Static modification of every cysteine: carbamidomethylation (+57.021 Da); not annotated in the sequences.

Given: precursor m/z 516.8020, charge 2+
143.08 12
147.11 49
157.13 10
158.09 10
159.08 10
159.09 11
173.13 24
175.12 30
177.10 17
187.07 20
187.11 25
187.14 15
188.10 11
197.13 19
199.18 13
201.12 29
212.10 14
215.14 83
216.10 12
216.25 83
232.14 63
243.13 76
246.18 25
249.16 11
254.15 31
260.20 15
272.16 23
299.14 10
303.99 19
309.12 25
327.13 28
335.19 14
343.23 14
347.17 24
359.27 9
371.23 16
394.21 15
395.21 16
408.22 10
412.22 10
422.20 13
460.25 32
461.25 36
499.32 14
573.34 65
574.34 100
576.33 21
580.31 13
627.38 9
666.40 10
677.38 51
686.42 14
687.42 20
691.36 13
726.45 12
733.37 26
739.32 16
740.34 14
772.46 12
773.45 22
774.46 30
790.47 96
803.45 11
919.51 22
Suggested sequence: LELTLQTSK (very high, 99%)
Mods: none
Formula: C45H81N11O16
Precursor mass error: +3.1 ppm
Backbone bonds with an ion: 6 of 8
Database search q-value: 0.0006
Taxon: Bos taurus
Observed mass: 1031.589 Da
Residues whose order the peaks leave open: L5-Q6, T7-S8
Annotation: 147.11 = y1, 215.14 = a2, 243.13 = b2, 335.19 = y3, 576.33 = y5, 677.38 = y6, 772.46 = y7-H2O, 790.47 = y7, 919.51 = y8
Apparently also in the isolation window: EGASILLDGR (2+, m/z 515.78): 175.12 = y1, 187.07 = b2, 232.14 = y2, 347.17 = y3, 460.25 = y4, 573.34 = y5, 686.42 = y6, 773.45 = y7

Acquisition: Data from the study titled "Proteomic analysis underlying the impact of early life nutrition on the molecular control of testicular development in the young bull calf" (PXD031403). In terms of species, the sample is from Bos taurus. Recorded for this sample: material: testes parenchyma. Protein digestion was performed with trypsin. Spectra were recorded on Q Exactive using HCD fragmentation.